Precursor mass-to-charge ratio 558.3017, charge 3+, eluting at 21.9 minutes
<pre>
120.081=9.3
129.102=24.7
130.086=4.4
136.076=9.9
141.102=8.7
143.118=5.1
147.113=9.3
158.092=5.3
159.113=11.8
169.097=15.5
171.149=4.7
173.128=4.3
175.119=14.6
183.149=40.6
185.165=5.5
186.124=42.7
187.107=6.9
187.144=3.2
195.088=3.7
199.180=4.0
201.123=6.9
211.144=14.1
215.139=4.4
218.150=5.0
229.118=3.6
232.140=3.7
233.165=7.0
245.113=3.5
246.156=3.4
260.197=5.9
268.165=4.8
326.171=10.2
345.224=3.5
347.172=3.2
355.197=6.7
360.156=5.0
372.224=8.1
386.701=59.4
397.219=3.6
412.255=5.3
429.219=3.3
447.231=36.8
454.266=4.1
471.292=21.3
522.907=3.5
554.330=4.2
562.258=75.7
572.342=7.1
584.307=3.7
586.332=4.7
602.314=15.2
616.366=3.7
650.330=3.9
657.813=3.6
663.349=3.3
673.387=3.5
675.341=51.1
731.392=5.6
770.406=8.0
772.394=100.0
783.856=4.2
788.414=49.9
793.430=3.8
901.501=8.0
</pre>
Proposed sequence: SVK(+57.02)VTTDIPLDSNAR, good; (+57.02)-SVKVTTDIPLDSNAR, speculative
Positional isomers that this scan does not fully resolve.
Error: +2.5 ppm | Measured neutral mass: 1671.883 Da | Residues whose order the peaks leave open: S12-N13
Interpreted peaks for the leading candidate:
<pre>
120.081=9.3 <?>
129.102=24.7 <?>
130.086=4.4 <?>
136.076=9.9 <?>
141.102=8.7 <?>
143.118=5.1 <?>
147.113=9.3 <?>
158.092=5.3 <y1-NH3>
159.113=11.8 <a2>
169.097=15.5 <b2-H2O>
171.149=4.7 <?>
173.128=4.3 <VT-CO internal>
175.119=14.6 <y1>
183.149=40.6 <IP-CO internal>
185.165=5.5 <?>
186.124=42.7 <?>
187.107=6.9 <b2>
187.144=3.2 <?>
195.088=3.7 <?>
199.180=4.0 <?>
201.123=6.9 <VT internal>
211.144=14.1 <IP internal>
215.139=4.4 <?>
218.150=5.0 <?>
229.118=3.6 <DI internal>
232.140=3.7 <?>
233.165=7.0 <?>
245.113=3.5 <?>
246.156=3.4 <y2>
260.197=5.9 <?>
268.165=4.8 <?>
326.171=10.2 <DIP internal>
345.224=3.5 <?>
347.172=3.2 <?>
355.197=6.7 <b3-NH3>
360.156=5.0 <?>
372.224=8.1 <b3>
386.701=59.4 <y7(2+)>
397.219=3.6 <?>
412.255=5.3 <?>
429.219=3.3 <y4-H2O>
447.231=36.8 <y4>
454.266=4.1 <b4-NH3>
471.292=21.3 <b4>
522.907=3.5 <?>
554.330=4.2 <b5-H2O>
562.258=75.7 <y5>
572.342=7.1 <b5>
584.307=3.7 <?>
586.332=4.7 <?>
602.314=15.2 <?>
616.366=3.7 <?>
650.330=3.9 <?>
657.813=3.6 <?>
663.349=3.3 <?>
673.387=3.5 <b6>
675.341=51.1 <y6>
731.392=5.6 <?>
770.406=8.0 <b7-H2O>
772.394=100.0 <y7>
783.856=4.2 <?>
788.414=49.9 <b7>
793.430=3.8 <y14(2+)>
901.501=8.0 <b8>
</pre>

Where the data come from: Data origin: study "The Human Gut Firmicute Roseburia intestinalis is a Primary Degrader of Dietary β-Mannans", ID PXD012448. The sample under study is from Roseburia intestinalis L1-82. Conditions of this sample: strain: L1-82; genome: PRJNA30005; medium: YCFA with 0.5% glucose; time: mid-exponential phase. The proteins were cleaved with trypsin. For these measurements the instrument was Q Exactive and fragmentation was done by HCD.